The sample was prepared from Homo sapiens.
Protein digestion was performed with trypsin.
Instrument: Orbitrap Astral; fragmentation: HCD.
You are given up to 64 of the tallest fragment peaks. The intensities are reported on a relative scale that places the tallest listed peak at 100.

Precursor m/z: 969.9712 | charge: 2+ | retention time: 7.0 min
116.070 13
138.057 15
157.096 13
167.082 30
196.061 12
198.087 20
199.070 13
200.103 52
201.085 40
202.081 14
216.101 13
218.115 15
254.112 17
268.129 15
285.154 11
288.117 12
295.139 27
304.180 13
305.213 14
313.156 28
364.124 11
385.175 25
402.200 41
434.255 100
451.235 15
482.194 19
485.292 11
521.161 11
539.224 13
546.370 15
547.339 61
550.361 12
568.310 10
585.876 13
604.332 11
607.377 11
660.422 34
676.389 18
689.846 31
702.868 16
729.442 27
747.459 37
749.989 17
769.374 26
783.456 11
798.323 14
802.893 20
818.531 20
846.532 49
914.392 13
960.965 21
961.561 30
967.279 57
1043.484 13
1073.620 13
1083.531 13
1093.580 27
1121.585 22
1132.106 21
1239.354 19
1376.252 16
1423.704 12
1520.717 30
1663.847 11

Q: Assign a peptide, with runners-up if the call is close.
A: (tmtpro)-EILSVDC(cam)STNNPSQA [high]

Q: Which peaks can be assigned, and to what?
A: 218.12 -> y2, 402.20 -> y4, 434.26 -> b1, 547.34 -> b2, 660.42 -> b3, 747.46 -> b4, 846.53 -> b5, 961.56 -> b6, 1121.59 -> b7, 1423.70 -> b10, 200.10 -> y2-H2O, 201.09 -> y2-NH3, 288.12 -> y3-NH3, 385.18 -> y4-NH3, 729.44 -> b4-H2O, 1520.72 -> b11-NH3, 818.53 -> a5, 960.97 -> parent-H2O^2+, 305.21 -> cleaved tag

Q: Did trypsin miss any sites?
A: Zero.

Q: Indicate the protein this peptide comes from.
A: Clusterin (CLU, P10909), residues 307 to 321.